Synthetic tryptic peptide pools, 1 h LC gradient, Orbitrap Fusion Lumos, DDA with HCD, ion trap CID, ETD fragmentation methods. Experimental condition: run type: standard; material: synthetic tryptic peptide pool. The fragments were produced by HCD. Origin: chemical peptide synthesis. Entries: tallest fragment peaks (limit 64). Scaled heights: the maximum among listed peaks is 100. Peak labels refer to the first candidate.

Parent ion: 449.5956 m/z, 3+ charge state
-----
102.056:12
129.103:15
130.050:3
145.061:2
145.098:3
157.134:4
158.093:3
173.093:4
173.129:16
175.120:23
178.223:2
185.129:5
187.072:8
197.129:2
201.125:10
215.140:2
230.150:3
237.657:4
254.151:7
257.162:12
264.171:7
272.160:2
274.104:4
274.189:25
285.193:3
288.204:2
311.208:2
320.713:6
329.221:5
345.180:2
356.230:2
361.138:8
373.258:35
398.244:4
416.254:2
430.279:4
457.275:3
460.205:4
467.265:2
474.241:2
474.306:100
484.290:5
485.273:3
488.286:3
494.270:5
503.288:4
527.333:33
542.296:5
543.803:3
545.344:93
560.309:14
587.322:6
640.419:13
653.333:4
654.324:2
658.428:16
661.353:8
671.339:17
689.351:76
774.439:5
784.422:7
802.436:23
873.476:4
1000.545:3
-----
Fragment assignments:
Imm-E 102.056
int SG 145.061
int AT-CO 145.098
int LA-CO 157.134
y1-NH3 158.093
int AT 173.093
int TV-CO 173.129
y1 175.120
int LA 185.129
int GE 187.072
int TV 201.125
b2 230.150
y4²⁺ 237.657
int ATV-H2O 254.151
y2-NH3 257.162
y5-H2O²⁺ 264.171
int ATV 272.160
int SGE 274.104
y2 274.189
b3-H2O 311.208
y6-H2O²⁺ 320.713
b3 329.221
b7²⁺ 345.180
y3-NH3 356.230
int SSGE 361.138
y3 373.258
b4-H2O 398.244
b4 416.254
y4-NH3 457.275
y4 474.306
b5-H2O 485.273
b5 503.288
y5-H2O 527.333
b6-H2O 542.296
y5 545.344
b6 560.309
y6-H2O 640.419
y6 658.428
a7 661.353
b7-H2O 671.339
b7 689.351
a8 774.439
b8-H2O 784.422
b8 802.436
b9 873.476
y10-H2O 1000.545
Proposed sequence: KTVSSGELATVVR
Confidence in the match: confident, 99%
Modified residues: none; Monoisotopic mass: 1345.7565 Da; Precursor mass error: +6.3 ppm; Intensity explained: 91%; Cleavages seen: 11 of 12; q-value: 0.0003; Residues the ladder does not order: K1-T2